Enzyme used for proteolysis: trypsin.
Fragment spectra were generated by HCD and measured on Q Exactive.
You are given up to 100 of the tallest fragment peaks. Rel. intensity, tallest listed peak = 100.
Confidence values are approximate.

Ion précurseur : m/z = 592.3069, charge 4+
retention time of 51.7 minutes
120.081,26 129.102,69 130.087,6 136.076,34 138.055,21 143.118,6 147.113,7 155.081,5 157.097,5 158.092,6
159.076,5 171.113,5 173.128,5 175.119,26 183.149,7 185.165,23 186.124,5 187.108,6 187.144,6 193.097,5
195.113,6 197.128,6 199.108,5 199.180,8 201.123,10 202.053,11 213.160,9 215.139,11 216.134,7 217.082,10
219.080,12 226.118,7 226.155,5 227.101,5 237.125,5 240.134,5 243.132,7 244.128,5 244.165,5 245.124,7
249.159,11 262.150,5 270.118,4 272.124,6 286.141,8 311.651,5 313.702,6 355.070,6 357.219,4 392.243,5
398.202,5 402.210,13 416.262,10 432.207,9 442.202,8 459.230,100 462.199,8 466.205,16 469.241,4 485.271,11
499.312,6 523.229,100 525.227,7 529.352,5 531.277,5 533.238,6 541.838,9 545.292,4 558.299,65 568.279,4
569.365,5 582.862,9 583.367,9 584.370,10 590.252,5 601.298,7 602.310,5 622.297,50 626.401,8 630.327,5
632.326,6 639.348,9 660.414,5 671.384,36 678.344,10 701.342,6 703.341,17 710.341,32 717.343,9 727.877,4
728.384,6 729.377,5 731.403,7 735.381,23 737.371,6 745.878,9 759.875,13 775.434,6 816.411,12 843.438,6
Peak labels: 459.230 is y5-CH4SO, 523.229 is y5, 558.299 is y6-CH4SO, 622.297 is y6, 671.384 is y7-CH4SO, 710.341 is b14++, 175.119 is y1, 735.381 is y7, 703.341 is b7, 466.205 is y4, 402.210 is y4-CH4SO, 759.875 is b15++, 219.080 is b2, 816.411 is b16++, 639.348 is b7-CH4SO, 432.207 is int SKSE, 286.141 is int IGD, 462.199 is b4, 245.124 is y2-NH3, 533.238 is b5, 158.092 is y1-NH3, 272.124 is int GDV, 701.342 is b14-H2O++, 262.150 is y2, 155.081 is b2-CH4SO, 311.651 is y6++, 398.202 is b4-CH4SO, 590.252 is b6, 469.241 is b5-CH4SO
Sequence: AM[+15.9949]KDAGISKSEIGDVILVGGM[+15.9949]SR
P(correct): 0.99
Modifications: oxidation on M2 and oxidation on M21 | Chemical formula: C98H172N28O35S2 | Calculated monoisotopic mass: 2365.1981 Da | Share of listed intensity explained: 50% | Cleavages seen: 13 of 22 | Measured neutral mass: 2365.198 Da | Order not fixed by the main ion series: A1-M2, K3-D4, S8-D14, G20-M21